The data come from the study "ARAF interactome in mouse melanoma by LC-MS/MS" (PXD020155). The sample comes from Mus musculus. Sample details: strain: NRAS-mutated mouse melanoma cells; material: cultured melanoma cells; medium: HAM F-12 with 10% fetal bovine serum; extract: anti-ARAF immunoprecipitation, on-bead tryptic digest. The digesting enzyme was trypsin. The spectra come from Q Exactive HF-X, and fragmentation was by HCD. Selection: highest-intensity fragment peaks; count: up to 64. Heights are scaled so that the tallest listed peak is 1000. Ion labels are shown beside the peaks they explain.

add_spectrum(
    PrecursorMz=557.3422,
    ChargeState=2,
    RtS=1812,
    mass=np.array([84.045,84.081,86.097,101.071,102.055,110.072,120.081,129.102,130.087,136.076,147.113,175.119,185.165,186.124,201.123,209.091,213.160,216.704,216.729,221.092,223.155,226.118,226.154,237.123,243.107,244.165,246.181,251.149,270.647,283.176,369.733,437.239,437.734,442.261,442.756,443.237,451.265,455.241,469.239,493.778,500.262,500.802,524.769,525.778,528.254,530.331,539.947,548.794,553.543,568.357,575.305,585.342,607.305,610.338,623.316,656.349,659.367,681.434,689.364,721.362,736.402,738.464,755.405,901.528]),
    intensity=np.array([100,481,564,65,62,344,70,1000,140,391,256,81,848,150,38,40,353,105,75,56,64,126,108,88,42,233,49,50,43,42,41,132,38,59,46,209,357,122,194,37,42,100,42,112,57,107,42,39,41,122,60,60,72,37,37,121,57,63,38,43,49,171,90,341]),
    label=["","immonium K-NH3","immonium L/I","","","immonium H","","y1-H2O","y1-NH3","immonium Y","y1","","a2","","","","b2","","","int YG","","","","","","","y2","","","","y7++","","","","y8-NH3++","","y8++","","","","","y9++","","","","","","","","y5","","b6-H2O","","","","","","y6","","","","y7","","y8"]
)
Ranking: {"LVYGLGHKVK": "very strong"}
Chemical formula: C53H88N14O12
Theoretical neutral mass: 1112.6706 Da
Share of listed intensity explained: 63%
Backbone bonds with an ion: 7 of 9
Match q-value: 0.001
Protein's organism: Mus musculus
Measured neutral mass: 1112.670 Da
Residues the ladder does not order: G6-K8